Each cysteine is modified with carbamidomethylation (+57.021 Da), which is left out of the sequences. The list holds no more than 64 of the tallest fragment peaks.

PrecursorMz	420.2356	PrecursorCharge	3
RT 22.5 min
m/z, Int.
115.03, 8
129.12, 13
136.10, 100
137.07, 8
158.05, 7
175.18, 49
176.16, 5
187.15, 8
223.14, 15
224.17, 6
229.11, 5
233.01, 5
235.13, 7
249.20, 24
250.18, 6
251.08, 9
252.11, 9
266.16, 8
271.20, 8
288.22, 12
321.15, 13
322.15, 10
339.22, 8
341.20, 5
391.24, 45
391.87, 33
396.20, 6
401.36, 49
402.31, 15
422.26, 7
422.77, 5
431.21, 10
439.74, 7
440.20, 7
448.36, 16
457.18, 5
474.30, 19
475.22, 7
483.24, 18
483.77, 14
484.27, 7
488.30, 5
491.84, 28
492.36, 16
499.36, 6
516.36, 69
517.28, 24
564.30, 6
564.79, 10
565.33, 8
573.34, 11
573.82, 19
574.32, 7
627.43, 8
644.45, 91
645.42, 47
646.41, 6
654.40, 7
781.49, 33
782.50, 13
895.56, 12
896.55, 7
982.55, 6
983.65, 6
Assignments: 175.18 [y1]; 288.22 [y2]; 401.36 [y3]; 516.36 [y4]; 644.45 [y5]; 781.49 [y6]; 391.24 [y6^2]; 895.56 [y7]; 448.36 [y7^2]; 982.55 [y8]; 491.84 [y8^2]; 573.34 [y9^2]; 271.20 [y2-17]; 499.36 [y4-17]; 627.43 [y5-17]; 564.30 [y9-18^2]; 249.20 [a2]; 136.10 [Imm-Y]; 402.31 [y3 M+1]; 517.28 [y4 M+1]; 645.42 [y5 M+1]; 782.50 [y6 M+1]; 896.55 [y7 M+1]
Proposed peptide: IYSNHKDILR - 0.99
Theoretical neutral mass: 1257.6830 Da | Matched intensity: 64% | Cleavages seen: 9 of 9 | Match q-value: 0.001 | Species: Chlamydomonas reinhardtii | Order not fixed by the main ion series: none

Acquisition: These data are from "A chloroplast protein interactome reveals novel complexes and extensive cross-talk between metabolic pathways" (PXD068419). Organism: Chlamydomonas reinhardtii. Cryo-ground cells, digitonin solubilization, anti-FLAG magnetic bead pull-down with 3xFLAG peptide elution, short SDS-PAGE, in-gel trypsin digestion; nanoLC C18 30-min gradient, Orbitrap Fusion Lumos DDA positive mode, HCD ion-trap MS2. Conditions of this sample: material: cells; genotype: expressing Venus-3xFLAG-tagged chloroplast protein; treatment: anti-FLAG affinity purification; medium: TP medium, air bubbling, 150 umol photons m-2 s-1 light; extract: FLAG pull-down eluate, in-gel tryptic digest. Peptides were produced with trypsin as the protease. Instrument | Orbitrap Fusion Lumos. Fragment tolerance: 0.5 m/z.